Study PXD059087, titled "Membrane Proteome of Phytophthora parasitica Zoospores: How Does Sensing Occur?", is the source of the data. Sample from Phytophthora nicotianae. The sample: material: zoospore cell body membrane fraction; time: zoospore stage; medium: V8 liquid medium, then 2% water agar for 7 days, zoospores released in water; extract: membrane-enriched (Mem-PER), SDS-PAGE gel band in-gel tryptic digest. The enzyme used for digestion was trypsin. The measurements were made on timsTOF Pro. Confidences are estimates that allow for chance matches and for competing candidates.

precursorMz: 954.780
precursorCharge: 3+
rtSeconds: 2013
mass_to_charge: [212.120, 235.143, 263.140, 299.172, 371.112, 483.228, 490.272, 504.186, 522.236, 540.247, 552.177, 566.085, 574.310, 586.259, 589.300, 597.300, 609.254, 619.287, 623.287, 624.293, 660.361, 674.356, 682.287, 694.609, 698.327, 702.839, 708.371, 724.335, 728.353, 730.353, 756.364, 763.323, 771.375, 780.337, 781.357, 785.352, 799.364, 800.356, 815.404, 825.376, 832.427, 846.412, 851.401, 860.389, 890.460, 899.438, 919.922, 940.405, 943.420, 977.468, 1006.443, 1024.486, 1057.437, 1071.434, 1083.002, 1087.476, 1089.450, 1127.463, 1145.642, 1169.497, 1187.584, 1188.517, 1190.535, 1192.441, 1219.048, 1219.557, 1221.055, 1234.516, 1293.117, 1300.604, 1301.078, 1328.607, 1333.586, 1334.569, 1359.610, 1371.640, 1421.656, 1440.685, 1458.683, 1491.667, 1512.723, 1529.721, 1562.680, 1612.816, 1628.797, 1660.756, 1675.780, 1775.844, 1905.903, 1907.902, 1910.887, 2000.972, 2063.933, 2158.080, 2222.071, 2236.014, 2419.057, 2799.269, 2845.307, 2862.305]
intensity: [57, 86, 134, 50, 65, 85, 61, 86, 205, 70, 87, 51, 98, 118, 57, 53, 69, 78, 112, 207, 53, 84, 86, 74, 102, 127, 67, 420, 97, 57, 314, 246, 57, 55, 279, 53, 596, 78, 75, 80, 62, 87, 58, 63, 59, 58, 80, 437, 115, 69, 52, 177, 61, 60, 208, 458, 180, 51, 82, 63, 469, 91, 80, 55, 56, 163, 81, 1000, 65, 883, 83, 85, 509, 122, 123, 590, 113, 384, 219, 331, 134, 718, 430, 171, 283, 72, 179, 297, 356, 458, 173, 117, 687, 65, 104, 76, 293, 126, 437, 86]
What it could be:
1) VYYGGSATPQYLASAVM(+15.99)FDTTTNSC(+71.04)K | 70%
2) none of these | 30%
Measured neutral mass: 2861.318 Da
Annotated peaks: y10 (1234.516); b12 (1300.604); b15 (1529.721); y18 (2063.933); b8 (799.364); b13 (1371.640); y11 (1333.586); y9 (1087.476); y8 (940.405); y14 (1562.680); y6 (724.335); b14-H2O (1440.685); b18-NH3 (1905.903); y13 (1491.667); b17 (1775.844); y23-H2O (2419.057); b16 (1628.797); b8-H2O (781.357); b14 (1458.683); y19++ (1083.002); y4 (522.236); y15 (1675.780); b10 (1024.486); b15-NH3 (1512.723); b2 (263.140); y5 (623.287); b7 (698.327); a2 (235.143); precursor (2862.305); b4 (483.228); y22++ (1190.535); y7 (825.376); y16++ (919.922); y20 (2236.014); b5 (540.247); y10-NH3++ (609.254); a8 (771.375); y23++ (1219.048); b10-H2O (1006.443)